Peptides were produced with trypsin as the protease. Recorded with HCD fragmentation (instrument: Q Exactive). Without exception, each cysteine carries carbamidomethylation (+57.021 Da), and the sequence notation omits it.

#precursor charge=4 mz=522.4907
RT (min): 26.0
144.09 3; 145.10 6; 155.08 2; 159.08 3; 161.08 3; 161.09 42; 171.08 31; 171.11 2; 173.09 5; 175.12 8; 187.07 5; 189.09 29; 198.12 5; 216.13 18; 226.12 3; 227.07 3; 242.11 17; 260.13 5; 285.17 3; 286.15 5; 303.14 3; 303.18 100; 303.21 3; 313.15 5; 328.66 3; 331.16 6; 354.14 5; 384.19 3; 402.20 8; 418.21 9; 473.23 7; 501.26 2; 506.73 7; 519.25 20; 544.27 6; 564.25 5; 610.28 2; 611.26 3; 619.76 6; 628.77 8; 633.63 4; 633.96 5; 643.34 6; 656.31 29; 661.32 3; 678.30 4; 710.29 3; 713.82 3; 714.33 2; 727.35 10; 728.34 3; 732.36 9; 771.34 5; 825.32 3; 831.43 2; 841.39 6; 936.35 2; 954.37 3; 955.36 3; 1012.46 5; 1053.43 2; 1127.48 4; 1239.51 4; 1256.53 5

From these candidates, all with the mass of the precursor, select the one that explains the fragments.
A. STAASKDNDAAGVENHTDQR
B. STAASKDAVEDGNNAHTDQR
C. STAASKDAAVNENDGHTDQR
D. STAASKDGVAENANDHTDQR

Result: B, STAASKDAVEDGNNAHTDQR.

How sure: firm, 99%
Fragment annotation:
  145.10 internal-TA-CO
  155.08 internal-TA-H2O
  159.08 internal-AS
  161.09 a2
  171.08 b2-H2O
  171.11 internal-AV
  173.09 internal-TA
  175.12 y1
  187.07 internal-DA
  189.09 b2
  198.12 internal-SK-H2O
  216.13 internal-SK
  242.11 b3-H2O
  260.13 b3
  285.17 y2-H2O
  286.15 y2-NH3
  303.18 y2
  313.15 b4-H2O
  328.66 y5²⁺
  331.16 b4
  354.14 internal-HTD
  402.20 internal-ASKD
  418.21 y3
  506.73 y9²⁺
  519.25 y4
  564.25 y10²⁺
  619.76 y11-H2O²⁺
  628.77 y11²⁺
  633.63 y18³⁺
  633.96 y18³⁺ isotope
  656.31 y5
  661.32 b7
  678.30 y12²⁺
  713.82 y13²⁺
  727.35 y6
  732.36 b8
  771.34 y14²⁺
  831.43 b9
  841.39 y7
  1012.46 y9
  1127.48 y10
  1239.51 y11-NH3
  1256.53 y11